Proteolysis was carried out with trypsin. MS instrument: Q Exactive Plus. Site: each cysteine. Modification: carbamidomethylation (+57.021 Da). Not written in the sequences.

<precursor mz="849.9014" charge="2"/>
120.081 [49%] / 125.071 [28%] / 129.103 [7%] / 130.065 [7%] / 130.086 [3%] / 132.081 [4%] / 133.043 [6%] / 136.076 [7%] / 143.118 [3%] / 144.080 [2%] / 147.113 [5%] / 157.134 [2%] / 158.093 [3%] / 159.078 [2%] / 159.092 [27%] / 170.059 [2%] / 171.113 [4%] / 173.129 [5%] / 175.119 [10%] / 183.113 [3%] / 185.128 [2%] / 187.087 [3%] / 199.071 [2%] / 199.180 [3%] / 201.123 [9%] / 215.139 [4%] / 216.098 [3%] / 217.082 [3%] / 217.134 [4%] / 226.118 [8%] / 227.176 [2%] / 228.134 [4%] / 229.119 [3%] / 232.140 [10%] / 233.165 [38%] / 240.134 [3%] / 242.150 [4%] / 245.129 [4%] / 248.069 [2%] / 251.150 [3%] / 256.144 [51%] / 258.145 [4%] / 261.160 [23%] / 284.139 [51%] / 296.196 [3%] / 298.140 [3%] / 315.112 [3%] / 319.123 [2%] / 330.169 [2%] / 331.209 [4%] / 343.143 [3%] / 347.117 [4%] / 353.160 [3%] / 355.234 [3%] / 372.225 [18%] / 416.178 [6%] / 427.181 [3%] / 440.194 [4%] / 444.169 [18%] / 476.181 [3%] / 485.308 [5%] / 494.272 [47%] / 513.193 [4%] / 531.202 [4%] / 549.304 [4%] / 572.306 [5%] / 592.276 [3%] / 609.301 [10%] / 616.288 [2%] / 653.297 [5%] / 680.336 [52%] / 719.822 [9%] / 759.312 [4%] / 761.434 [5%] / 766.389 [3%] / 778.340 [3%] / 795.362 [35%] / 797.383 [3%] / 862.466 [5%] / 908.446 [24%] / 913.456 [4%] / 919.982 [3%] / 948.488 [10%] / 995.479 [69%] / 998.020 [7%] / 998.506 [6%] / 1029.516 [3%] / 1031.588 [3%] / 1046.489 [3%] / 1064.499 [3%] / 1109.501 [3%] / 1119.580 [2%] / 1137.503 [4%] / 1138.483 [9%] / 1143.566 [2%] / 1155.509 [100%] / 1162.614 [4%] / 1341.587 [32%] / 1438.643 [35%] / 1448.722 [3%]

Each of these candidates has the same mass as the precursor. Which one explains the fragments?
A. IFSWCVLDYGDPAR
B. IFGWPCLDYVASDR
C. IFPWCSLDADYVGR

It is C, IFPWCSLDADYVGR. How many b and y ions match? 4 for A, 4 for B and 14 for C.

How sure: 99%
Assigned peaks:
120.08,Imm-F
133.04,Imm-C(cam)
136.08,Imm-Y
158.09,y1-NH3
159.09,Imm-W
173.13,internal-SL-CO
175.12,y1
183.11,internal-SL-H2O
201.12,internal-SL
217.13,internal-FP-CO
229.12,internal-LD
232.14,y2
233.17,a2
245.13,internal-FP
248.07,internal-CS
256.14,internal-PW-CO
261.16,b2
284.14,internal-PW
319.12,internal-WC-CO
331.21,y3
347.12,internal-WC
444.17,internal-PWC
476.18,internal-CSLD
494.27,y4
531.20,internal-PWCS
592.28,y5-NH3
609.30,y5
680.34,y6
719.82,y12 2+
759.31,internal-PWCSLD
778.34,y7-NH3
795.36,y7
908.45,y8
995.48,y9
1137.50,y10-H2O
1138.48,y10-NH3
1155.51,y10
1341.59,y11
1438.64,y12